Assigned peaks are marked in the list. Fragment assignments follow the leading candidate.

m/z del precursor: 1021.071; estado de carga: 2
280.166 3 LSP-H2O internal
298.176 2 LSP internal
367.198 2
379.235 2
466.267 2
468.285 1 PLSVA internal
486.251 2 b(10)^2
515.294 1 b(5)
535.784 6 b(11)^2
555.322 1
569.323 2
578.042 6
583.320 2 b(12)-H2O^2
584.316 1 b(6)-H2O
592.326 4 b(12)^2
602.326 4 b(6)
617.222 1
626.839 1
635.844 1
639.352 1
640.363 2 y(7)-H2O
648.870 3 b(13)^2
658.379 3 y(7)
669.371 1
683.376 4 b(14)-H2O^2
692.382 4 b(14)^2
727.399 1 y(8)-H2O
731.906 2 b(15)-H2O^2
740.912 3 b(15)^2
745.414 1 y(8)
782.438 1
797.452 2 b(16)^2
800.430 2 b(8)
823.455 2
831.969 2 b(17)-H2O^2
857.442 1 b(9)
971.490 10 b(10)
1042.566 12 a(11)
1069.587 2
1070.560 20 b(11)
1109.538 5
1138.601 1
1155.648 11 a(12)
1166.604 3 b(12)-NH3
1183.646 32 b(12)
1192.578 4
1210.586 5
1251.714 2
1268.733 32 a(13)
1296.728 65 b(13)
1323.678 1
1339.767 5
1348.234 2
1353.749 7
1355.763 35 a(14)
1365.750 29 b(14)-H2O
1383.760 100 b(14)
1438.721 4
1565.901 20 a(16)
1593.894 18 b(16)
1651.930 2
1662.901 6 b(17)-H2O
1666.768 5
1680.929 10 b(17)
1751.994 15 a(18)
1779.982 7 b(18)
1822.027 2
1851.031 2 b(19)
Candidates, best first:
  LRSSASPTGNVLLSPLSVATA	confident
Mods: none; Elemental formula: C88H153N25O30; Calculated monoisotopic mass: 2040.1215 Da; Intensity explained: 87%; Species: Mus musculus; Measured neutral mass: 2040.127 Da

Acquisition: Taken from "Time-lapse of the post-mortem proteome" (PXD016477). Species: Mus musculus. The sample: strain: CBB6F1; material: mandible (dentary); genotype: wild type; treatment: post-mortem at 21 °C; time: 24 h post-mortem. Protease for the digest: trypsin. Source instrument: Q Exactive.